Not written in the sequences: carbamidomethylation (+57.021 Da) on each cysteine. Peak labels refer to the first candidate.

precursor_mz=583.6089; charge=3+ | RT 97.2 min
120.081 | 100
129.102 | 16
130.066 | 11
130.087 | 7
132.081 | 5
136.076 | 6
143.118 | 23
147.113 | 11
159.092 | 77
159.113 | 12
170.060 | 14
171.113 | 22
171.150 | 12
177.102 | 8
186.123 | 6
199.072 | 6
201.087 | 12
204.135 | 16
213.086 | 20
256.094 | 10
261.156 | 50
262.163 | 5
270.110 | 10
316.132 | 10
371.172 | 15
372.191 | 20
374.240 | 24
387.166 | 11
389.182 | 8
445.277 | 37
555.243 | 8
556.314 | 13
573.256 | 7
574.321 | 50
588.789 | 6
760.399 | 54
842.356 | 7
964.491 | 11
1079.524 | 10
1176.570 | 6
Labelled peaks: {"y1 +K": 147.113, "y2 +G": 204.135, "y3 +G": 261.156, "y4 +L": 374.240, "y5 +A": 445.277, "y6 +E": 574.321, "y7 +W": 760.399, "y9 +GF": 964.491, "y10 +D": 1079.524, "y11 +P": 1176.570, "y11 2+": 588.789, "b2 +VA": 171.113, "b6": 573.256, "b9 +PDG": 842.356, "y1-H2O": 129.102, "y1-NH3": 130.087, "y2-H2O": 186.123, "y6-H2O": 556.314, "y7-NH3 2+": 372.191, "b6-H2O": 555.243, "a2": 143.118, "AE internal": 201.087, "PD internal": 213.086, "PDG internal": 270.110, "WE internal": 316.132, "WEA internal": 387.166, "immonium F": 120.081, "immonium W": 159.092}
Possible identities:
* VAEGSEPDGFWEALGGK [0.99]
Modifications: none | Chemical formula: C78H113N19O27 | Theoretical neutral mass: 1747.8053 Da | Precursor error: -0.3 ppm | Explained intensity: 85% | Bonds covered: 12 of 16 | Protein match: Gelsolin (GSN, P06396) | Taxon: Homo sapiens | Termini: one end was not made by the enzyme

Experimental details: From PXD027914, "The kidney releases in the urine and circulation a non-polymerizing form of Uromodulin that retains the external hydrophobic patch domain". Sample organism: Homo sapiens. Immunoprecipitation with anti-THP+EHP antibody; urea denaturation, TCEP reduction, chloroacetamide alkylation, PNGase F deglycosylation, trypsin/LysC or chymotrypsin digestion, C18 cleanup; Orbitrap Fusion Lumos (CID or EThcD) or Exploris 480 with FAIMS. The sample: material: urine; method: Orbitrap Exploris 480, FAIMS 3 compensation voltages, 180 min gradient. The proteins underwent trypsin digestion. Ion dissociation was performed by HCD.